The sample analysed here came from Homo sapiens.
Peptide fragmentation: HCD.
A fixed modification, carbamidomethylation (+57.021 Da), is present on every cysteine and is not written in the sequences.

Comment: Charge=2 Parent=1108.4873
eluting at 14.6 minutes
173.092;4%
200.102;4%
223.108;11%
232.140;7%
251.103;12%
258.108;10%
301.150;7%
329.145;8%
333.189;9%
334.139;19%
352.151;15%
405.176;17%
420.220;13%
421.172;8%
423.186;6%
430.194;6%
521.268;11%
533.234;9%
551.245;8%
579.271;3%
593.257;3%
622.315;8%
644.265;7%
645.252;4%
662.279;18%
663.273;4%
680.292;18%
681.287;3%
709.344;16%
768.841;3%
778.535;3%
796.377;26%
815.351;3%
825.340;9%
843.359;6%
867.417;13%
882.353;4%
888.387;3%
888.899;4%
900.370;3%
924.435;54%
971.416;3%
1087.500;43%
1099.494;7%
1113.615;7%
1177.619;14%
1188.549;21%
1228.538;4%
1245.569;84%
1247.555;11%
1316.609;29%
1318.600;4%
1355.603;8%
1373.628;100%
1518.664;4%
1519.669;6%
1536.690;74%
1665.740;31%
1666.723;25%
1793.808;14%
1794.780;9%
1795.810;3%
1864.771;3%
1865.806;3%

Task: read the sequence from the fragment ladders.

The neutral mass of the precursor (m/z 1108.4873, 2+) is 2214.960 Da.

The y-ion series, read from the C-terminus, with a start of 19.018 (water plus a proton):
y2 232.140: +213.122 = a gap that fits G + R, or N + V (order open)
y3 333.189: +101.049 = T
y4 420.220: +87.031 = S
y5 521.268: +101.048 = T
y6 622.315: +101.047 = T
y7 709.344: +87.029 = S
y8 796.377: +87.033 = S
y9 867.417: +71.040 = A
y10 924.435: +57.018 = G
y11 1087.500: +163.065 = Y
y12 1188.549: +101.049 = T
y13 1245.569: +57.020 = G
y14 1316.609: +71.040 = A
y15 1373.628: +57.019 = G
y16 1536.690: +163.062 = Y
y17 1665.740: +129.050 = E
y18 1793.808: +128.068 = Q
Remainder from the last y ion to MH+: 422.16 = a stretch that the mass alone does not identify

b ladder from the N-terminus, baseline proton = 1.007:
b2 251.103: +250.096 = a gap that fits S + Y (order open)
b3 352.151: +101.048 = T
b4 423.186: +71.035 = A
b5 551.245: +128.059 = Q
b6 680.292: +129.047 = E
b7 843.359: +163.067 = Y
b8 900.370: +57.011 = G
b9 971.416: +71.046 = A

Putting the steps together: [gap 250.096]TAQEYGAGTYGASSTTST[gap 213.122]. This is not a full sequence.

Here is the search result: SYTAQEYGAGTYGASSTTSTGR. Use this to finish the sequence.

The gap of 250.096 is SY, calculated 250.095.
The gap of 213.122 is GR, calculated 213.123.
Its calculated mass is 2214.967 Da, and the precursor gives 2214.960.

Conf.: 0.99
Fragment annotation: [(232.14, "y2"), (333.19, "y3"), (420.22, "y4"), (521.27, "y5"), (622.32, "y6"), (709.34, "y7"), (796.38, "y8"), (867.42, "y9"), (924.44, "y10"), (1087.50, "y11"), (1188.55, "y12"), (1245.57, "y13"), (1316.61, "y14"), (1373.63, "y15"), (1536.69, "y16"), (768.84, "y16(2+)"), (1665.74, "y17"), (1793.81, "y18"), (251.10, "b2"), (352.15, "b3"), (423.19, "b4"), (551.25, "b5"), (680.29, "b6"), (843.36, "b7"), (900.37, "b8"), (971.42, "b9"), (1228.54, "y13-17"), (1355.60, "y15-18"), (1518.66, "y16-18"), (1519.67, "y16-17"), (888.39, "y18-18(2+)"), (888.90, "y18-17(2+)"), (334.14, "b3-18"), (405.18, "b4-18"), (533.23, "b5-18"), (662.28, "b6-18"), (825.34, "b7-18"), (882.35, "b8-18"), (1865.81, "b19-18"), (223.11, "a2"), (815.35, "a7"), (1099.49, "prec-18(2+)"), (173.09, "int(TA)"), (200.10, "int(AQ)"), (258.11, "int(QE)"), (301.15, "int(TAQ)"), (329.15, "int(AQE)"), (421.17, "int(QEY)"), (430.19, "int(TAQE)")]